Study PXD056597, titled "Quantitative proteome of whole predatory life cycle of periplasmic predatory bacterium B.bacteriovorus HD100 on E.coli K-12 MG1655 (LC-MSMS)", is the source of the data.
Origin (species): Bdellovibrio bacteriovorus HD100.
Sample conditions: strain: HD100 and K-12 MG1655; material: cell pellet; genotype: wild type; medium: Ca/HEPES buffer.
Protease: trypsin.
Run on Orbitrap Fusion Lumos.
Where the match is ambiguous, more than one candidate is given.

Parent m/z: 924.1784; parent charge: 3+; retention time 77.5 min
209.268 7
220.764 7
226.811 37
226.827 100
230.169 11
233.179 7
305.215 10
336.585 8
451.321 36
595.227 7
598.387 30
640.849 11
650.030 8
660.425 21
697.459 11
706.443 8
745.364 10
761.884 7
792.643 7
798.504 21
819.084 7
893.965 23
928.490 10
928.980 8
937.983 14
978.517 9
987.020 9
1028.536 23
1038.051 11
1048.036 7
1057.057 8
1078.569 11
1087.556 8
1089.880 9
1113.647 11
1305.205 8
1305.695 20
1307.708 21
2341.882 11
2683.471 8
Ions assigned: tag ion 305.215 | y1 451.321 | y2 598.387 | b8(2+) 640.849 | b3 660.425 | y3 697.459 | y4 798.504 | b12(2+) 893.965 | b13-NH3(2+) 928.980 | b14(2+) 987.020 | b15-H2O(2+) 1028.536 | b16-NH3(2+) 1078.569 | y7 1113.647
Proposed peptide: (tmtpro)-ELIPHRDDTYLESVTVFK(tmtpro) 0.90
Modifications: a TMTpro tag on the N-terminus and a TMTpro tag on K18
Mass error: -2.3 ppm
Intensity explained: 37%
Bond coverage: 8 of 17
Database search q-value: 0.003
Protein's organism: Bdellovibrio bacteriovorus
Observed mass: 2769.513 Da
Order not fixed by the main ion series: E1-I3, P4-D8, T9-L11, S13-V14